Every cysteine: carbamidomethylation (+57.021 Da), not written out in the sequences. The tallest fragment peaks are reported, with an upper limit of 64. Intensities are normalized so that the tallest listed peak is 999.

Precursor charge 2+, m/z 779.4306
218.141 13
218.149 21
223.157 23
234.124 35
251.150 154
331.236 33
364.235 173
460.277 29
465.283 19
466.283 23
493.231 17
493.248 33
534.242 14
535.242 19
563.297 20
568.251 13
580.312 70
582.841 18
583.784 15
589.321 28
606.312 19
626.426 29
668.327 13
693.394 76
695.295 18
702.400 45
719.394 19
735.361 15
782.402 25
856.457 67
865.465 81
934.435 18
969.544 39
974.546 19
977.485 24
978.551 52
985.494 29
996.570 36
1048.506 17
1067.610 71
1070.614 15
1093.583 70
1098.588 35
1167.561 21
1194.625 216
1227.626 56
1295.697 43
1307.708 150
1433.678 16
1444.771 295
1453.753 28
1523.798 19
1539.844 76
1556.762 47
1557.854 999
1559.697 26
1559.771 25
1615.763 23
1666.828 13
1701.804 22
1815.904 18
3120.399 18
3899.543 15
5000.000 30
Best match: LHITDIYLEELAK
P(correct): 99%
Modifications: none; Precursor error: +1.1 ppm; Share of listed intensity explained: 74%; Backbone bonds with an ion: 11 of 12; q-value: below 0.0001; Neutral mass: 1556.847 Da; Stretches of unproven order: A12-K13
Ions assigned: {"1557.854": "precursor", "1444.771": "y12", "1194.625": "y10", "364.235": "b3", "251.150": "b2", "1307.708": "y11", "865.465": "y7", "693.394": "b6", "1093.583": "y9", "580.312": "b5", "856.457": "b7", "1227.626": "b10", "978.551": "y8", "702.400": "y6", "969.544": "b8", "1098.588": "b9", "331.236": "y3", "460.277": "y4", "589.321": "y5", "223.157": "a2", "218.149": "y2", "465.283": "b4", "535.242": "internal YLEE", "493.231": "internal TDIY"}

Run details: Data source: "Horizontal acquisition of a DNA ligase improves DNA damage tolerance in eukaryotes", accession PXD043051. The analysed material came from Adineta vaga. Sample details: material: whole animal soluble protein extract. For digestion, trypsin was used. The measurements were made on timsTOF Pro.